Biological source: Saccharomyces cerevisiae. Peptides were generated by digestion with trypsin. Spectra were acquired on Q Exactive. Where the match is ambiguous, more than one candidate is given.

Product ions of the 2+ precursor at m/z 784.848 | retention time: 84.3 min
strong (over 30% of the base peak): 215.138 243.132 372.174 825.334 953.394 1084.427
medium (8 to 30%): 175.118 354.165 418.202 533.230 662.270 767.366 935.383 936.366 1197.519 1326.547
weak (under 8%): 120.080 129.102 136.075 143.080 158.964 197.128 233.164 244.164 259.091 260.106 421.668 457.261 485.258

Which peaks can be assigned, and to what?
175.12 is y1 +R | 418.20 is y3 +NE | 533.23 is y4 +D | 662.27 is y5 +E | 825.33 is y6 +Y | 953.39 is y7 +Q | 1084.43 is y8 +M | 1197.52 is y9 +L | 1326.55 is y10 +E | 243.13 is b2 +LE | 372.17 is b3 +E | 485.26 is b4 +L | 935.38 is y7-H2O | 936.37 is y7-NH3 | 354.17 is b3-H2O | 215.14 is a2 | 457.26 is a4 | 259.09 is internal EE | 260.11 is internal MQ | 136.08 is imm Y

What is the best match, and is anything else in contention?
{"LEELMQYEDNER": "99%"}

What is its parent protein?
Saccharopine dehydrogenase [NADP(+), L-glutamate-forming] (LYS9, P38999), residues 343 to 354.